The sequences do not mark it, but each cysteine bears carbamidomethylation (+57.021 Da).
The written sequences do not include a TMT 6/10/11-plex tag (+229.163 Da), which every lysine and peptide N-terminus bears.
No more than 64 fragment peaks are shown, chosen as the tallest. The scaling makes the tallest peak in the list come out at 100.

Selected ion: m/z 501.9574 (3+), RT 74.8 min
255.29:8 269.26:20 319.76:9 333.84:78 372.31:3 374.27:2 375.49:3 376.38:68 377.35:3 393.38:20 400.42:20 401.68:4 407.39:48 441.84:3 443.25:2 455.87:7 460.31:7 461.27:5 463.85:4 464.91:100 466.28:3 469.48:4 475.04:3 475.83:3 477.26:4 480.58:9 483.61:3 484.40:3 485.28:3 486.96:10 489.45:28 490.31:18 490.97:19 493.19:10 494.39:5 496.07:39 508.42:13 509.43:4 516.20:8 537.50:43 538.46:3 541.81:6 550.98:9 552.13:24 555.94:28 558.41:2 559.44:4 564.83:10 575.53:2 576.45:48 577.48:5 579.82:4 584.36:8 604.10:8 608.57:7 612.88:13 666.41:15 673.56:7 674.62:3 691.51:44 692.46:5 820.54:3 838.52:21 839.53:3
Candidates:
* GLHEFDSLK [0.99]
Mods: only the fixed ones | Chemical formula: C63[13C]8H112N14[15N]2O19 | Matched intensity: 70% | Cleavages seen: 7 of 8 | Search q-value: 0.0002 | Organism: Homo sapiens | Neutral mass: 1502.850 Da | Stretches of unproven order: G1-L2
Fragment annotation:
ion	m/z
b3 2+	269.26
b4 2+	333.84
y1	376.38
y1 isotope	377.35
b2	400.42
b5 2+	407.39
b6 2+	464.91
y6 2+	484.40
y2	489.45
p-H2O 3+	496.07
b7 2+	508.42
b3	537.50
b3 isotope	538.46
b8-H2O 2+	555.94
y3-NH3	559.44
b8 2+	564.83
y3	576.45
y3 isotope	577.48
b4	666.41
y4	691.51
y4 isotope	692.46
y5	838.52
y5 isotope	839.53

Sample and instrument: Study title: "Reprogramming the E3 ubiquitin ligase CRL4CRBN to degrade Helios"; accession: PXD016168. The sample derives from Homo sapiens. Conditions of this sample: run type: fraction series; strain: Jurkat; material: cells; health: T-cell acute lymphoblastic leukemia cell line; time: 4 hours; tmt channels: vehicle (DMSO) x3, ALV1 1 µM, ALV2 1 µM; fraction: 22. Digestion of the proteins employed trypsin. For these measurements the instrument was Orbitrap Fusion Lumos and fragmentation was done by CID. Fragment m/z values are accurate only to about 0.5.